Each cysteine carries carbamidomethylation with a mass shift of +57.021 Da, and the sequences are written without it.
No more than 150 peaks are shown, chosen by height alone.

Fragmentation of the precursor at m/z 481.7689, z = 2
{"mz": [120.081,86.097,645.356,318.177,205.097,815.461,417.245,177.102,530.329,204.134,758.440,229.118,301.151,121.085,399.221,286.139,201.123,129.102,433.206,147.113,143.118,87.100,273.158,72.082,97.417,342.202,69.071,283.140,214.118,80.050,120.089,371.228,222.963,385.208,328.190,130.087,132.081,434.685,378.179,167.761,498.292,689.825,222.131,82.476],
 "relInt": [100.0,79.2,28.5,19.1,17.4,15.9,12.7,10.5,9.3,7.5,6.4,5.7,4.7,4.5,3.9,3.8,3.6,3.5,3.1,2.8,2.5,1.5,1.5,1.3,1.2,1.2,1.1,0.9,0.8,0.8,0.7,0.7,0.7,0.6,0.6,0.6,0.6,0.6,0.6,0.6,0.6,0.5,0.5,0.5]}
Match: FGIDIVNGK
P(correct): 0.99
Also possible: n/a
Modifications: none
Chemical formula: C44H71N11O13
Calculated monoisotopic mass: 961.5233 Da
Explained intensity: 96%
Cleavages seen: 8 of 8
Protein: Archaeal thermosome subunit (ths2, A0A060HGQ0)
Location: 484-492
Species: Nitrososphaera viennensis
Order not shown by the fragments: none
Peak annotations:
* 120.081 = immonium F
* 86.097 = immonium L/I
* 645.356 = b6
* 318.177 = b3
* 205.097 = b2
* 815.461 = y8
* 417.245 = y4
* 177.102 = a2
* 530.329 = y5
* 204.134 = y2
* 758.440 = y7
* 229.118 = internal ID
* 301.151 = y3-17
* 121.085 = immonium F isotope
* 399.221 = internal GIDI
* 286.139 = internal GID
* 201.123 = internal ID-28
* 129.102 = y1-18
* 433.206 = b4
* 147.113 = y1
* 87.100 = immonium L/I isotope
* 72.082 = immonium V
* 342.202 = internal IDI
* 214.118 = internal VN
* 130.087 = y1-17

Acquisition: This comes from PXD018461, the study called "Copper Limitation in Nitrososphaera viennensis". The sample under study is from Nitrososphaera viennensis EN76. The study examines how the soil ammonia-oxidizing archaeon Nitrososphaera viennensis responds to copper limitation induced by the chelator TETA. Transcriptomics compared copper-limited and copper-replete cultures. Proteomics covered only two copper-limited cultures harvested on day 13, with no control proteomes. Enzyme: trypsin. The mass spectrometer used for acquisition was Q Exactive Plus. The peak lists were processed by MaxQuant, which moves fragments of known charge to their 1+ m/z.